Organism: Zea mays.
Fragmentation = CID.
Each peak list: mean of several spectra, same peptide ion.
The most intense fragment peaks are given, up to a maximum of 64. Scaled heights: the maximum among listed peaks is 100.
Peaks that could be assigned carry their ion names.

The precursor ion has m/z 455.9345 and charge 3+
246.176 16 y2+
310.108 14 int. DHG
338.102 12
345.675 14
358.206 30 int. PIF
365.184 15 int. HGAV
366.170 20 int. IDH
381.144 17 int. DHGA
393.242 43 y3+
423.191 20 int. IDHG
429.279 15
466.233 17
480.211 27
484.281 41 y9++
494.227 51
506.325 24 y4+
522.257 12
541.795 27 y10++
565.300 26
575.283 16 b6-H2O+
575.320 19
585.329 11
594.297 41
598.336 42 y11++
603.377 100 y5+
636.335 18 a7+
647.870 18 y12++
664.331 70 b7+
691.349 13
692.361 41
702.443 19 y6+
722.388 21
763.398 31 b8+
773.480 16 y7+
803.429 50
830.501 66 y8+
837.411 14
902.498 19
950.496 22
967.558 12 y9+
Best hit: AVIDHGAVPIFVK
Estimated confidence: near certain, 99%
Modifications: none
Formula: C65H104N16O16
Theoretical neutral mass: 1364.7816 Da
Bond coverage: 11 of 12
Order taken from the database: V12-K13